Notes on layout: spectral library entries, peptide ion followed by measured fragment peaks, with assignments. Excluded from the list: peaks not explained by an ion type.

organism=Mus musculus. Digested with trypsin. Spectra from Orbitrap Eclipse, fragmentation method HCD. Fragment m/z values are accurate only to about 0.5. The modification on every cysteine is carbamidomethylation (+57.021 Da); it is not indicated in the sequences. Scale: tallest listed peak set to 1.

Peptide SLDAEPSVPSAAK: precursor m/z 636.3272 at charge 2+
201.2 : 0.17 (b2)
316.1 : 0.24 (b3)
358.2 : 0.05 (y4-H2O)
378.6 : 0.09 (y8²⁺)
387.2 : 0.14 (b4)
473.3 : 0.30 (y5)
474.4 : 0.09 (y5 M+1)
516.3 : 0.12 (b5)
572.3 : 0.11 (y6)
627.6 : 0.36 (precursor-H2O²⁺)
659.3 : 0.06 (y7)
700.3 : 0.05 (b7)
756.4 : 1.00 (y8)
867.5 : 0.06 (y9-H2O)
885.4 : 0.12 (y9)
956.6 : 0.11 (y10)
1071.5 : 0.26 (y11)
Match confidence: 0.99

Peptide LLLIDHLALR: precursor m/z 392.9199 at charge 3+
175.3 : 0.17 (y1)
199.2 : 1.00 (a2)
209.2 : 0.08 (b2-H2O)
227.2 : 0.35 (b2)
288.2 : 0.09 (y2)
305.2 : 0.36 (y5²⁺)
342.3 : 0.08 (y3-NH3)
359.3 : 0.42 (y3)
363.0 : 0.58 (y6²⁺)
419.7 : 0.39 (y7²⁺)
472.3 : 0.39 (y4)
476.1 : 0.65 (y8²⁺)
609.6 : 0.61 (y5)
610.5 : 0.15 (y5 M+1)
724.3 : 0.59 (y6)
837.6 : 0.26 (y7)
Match confidence: 0.99